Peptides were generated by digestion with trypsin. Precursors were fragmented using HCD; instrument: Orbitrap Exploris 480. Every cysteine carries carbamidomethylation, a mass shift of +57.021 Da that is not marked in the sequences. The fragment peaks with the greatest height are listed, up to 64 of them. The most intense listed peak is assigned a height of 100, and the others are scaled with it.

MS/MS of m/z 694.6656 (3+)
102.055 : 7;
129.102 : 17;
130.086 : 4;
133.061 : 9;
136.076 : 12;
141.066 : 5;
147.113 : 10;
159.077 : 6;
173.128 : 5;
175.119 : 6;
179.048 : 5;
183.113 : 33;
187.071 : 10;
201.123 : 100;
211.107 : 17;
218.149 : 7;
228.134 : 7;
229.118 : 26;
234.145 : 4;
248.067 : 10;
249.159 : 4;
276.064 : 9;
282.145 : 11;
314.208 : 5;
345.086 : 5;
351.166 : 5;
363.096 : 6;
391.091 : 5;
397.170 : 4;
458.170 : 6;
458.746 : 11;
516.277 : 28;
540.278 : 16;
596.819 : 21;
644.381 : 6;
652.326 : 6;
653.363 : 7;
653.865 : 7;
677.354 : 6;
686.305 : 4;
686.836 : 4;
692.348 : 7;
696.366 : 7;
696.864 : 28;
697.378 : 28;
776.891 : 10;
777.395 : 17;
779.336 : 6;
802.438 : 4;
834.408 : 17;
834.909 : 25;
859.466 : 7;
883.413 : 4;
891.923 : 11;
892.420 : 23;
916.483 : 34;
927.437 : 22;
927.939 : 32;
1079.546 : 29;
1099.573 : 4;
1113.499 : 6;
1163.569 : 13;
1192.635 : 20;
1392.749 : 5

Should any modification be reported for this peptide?
Yes, this peptide carries deamidation on N5.

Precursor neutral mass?
2080.975 Da, from (m/z − 1.00728) × 3.

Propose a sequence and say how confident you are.
* EVADN[+0.9840]CSILYGGSAKPSNAK - very strong

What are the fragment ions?
a1 = 102.055, y1-H2O = 129.102, y1-NH3 = 130.086, Y immonium = 136.076, internal SA-H2O = 141.066, y1 = 147.113, internal SA = 159.077, internal AD = 187.071, a2 = 201.123, b2-H2O = 211.107, y2 = 218.149, b2 = 229.118, internal CS = 248.067, internal N[+0.9840]C = 276.064, b3-H2O = 282.145, internal SIL = 314.208, internal N[+0.9840]CS-H2O = 345.086, internal N[+0.9840]CS = 363.096, internal DN[+0.9840]C = 391.091, b4-H2O = 397.170, y10++ = 458.746, y5 = 516.277, y11++ = 540.278, y12++ = 596.819, y13++ = 653.363, y13++ iso1 = 653.865, y15++ = 776.891, y15++ iso1 = 777.395, y8 = 802.438, y16++ = 834.408, y16++ iso1 = 834.909, y9 = 859.466, y17-NH3++ = 883.413, y17++ = 891.923, y10 = 916.483, y18++ = 927.437, y18++ iso1 = 927.939, y11 = 1079.546, y12 = 1192.635, y14 = 1392.749

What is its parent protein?
Triosephosphate isomerase (tpiA, A0A139LST5, Bacteroides intestinalis), residues 201 to 220.